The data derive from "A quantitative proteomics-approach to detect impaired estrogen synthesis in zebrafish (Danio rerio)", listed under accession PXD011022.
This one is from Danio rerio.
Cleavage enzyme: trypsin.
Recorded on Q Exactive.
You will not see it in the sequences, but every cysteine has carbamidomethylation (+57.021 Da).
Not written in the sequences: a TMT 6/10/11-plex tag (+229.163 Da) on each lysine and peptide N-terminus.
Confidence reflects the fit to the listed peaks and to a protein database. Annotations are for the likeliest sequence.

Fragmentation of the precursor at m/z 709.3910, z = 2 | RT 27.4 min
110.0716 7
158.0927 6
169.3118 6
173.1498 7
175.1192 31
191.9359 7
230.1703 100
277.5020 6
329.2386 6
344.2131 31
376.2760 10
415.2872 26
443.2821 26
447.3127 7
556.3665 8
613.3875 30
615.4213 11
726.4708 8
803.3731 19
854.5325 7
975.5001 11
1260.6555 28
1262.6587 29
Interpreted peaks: 175.1192 y1 | 975.5001 y9 | 344.2131 b1 | 443.2821 b2 | 556.3665 b3 | 613.3875 b4 | 726.4708 b5 | 854.5325 b6 | 158.0927 y1-NH3 | 415.2872 a2 | 230.1703 cleaved tag
Suggested sequence: NVIGLQMGSNR
How sure: 0.99
PTMs: only the fixed ones
Formula: C56[13C]4H105N18[15N]O18S
Calculated mass: 1416.7710 Da
Explained intensity: 67%
Bond coverage: 7 of 10
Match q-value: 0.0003
From protein: Transgelin (tagln, A0A8M9QHD6)
Location: 177-187
Protein's organism: Danio rerio
Measured neutral mass: 1416.767 Da